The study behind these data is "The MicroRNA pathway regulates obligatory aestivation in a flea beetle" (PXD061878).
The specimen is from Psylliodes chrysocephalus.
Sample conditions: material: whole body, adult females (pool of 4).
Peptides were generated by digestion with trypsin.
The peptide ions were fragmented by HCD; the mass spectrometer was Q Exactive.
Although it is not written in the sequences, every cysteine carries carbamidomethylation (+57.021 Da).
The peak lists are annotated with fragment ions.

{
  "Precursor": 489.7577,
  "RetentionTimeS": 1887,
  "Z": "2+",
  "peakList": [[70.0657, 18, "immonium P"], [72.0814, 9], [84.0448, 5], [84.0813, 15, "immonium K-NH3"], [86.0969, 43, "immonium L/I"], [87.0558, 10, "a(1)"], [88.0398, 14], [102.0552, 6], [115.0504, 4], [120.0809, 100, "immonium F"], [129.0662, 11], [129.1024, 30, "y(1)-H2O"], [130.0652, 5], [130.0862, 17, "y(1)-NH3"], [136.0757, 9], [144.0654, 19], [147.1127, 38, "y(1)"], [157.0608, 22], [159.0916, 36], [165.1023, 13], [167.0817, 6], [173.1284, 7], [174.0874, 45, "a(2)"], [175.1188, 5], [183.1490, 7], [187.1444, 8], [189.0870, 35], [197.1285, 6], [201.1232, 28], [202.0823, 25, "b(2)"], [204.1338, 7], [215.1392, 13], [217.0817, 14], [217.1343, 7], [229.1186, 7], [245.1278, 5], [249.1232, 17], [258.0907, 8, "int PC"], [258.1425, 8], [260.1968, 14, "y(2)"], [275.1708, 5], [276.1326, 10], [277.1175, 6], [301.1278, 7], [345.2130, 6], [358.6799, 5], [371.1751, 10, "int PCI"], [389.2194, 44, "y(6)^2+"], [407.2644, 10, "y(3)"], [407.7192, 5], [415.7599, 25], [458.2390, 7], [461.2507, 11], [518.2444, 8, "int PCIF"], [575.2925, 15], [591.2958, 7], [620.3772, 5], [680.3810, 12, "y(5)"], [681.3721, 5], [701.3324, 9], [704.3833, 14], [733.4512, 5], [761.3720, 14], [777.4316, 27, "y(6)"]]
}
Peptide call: NSPCIFLK
Probability correct: 99%
Alternative assignments: -
Molecular formula: C44H71N11O12S
Matched intensity: 49%
Bond coverage: 5 of 7
Measured neutral mass: 977.501 Da
Order not shown by the fragments: N1-S2, C4-I5